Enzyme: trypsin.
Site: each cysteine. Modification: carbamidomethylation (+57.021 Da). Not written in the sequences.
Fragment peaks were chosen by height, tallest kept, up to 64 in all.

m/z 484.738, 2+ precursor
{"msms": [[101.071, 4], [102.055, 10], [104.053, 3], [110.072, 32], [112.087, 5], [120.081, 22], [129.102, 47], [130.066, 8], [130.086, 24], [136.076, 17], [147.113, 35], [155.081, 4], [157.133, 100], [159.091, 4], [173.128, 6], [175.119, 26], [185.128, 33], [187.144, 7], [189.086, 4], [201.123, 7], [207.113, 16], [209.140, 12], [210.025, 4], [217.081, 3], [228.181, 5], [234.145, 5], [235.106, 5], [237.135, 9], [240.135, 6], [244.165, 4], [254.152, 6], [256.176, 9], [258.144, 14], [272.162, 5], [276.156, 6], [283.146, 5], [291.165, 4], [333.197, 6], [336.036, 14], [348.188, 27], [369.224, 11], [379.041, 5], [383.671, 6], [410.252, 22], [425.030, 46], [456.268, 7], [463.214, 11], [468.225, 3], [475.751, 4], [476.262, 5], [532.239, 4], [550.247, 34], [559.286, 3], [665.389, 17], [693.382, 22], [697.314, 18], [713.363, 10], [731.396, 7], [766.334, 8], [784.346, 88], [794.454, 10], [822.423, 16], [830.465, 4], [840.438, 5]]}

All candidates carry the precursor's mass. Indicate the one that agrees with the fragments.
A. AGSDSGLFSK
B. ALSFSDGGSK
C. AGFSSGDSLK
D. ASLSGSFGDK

B, i.e. ALSFSDGGSK. The b and y ion matches total 2 for A, 10 for B, 1 for C and 3 for D.

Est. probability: 0.99
Ions assigned: 157.133 = a2 | 784.346 = y8 | 129.102 = y1-H2O | 147.113 = y1 | 550.247 = y6 | 185.128 = b2 | 348.188 = y4 | 130.086 = y1-NH3 | 120.081 = Imm-F | 697.314 = y7 | 207.113 = internal SF-CO | 463.214 = y5 | 766.334 = y8-H2O | 201.123 = internal LS | 254.152 = b3-H2O | 383.671 = y8-H2O^2 | 173.128 = internal LS-CO | 234.145 = y2 | 272.162 = b3 | 235.106 = internal SF | 291.165 = y3 | 532.239 = y6-H2O | 244.165 = a3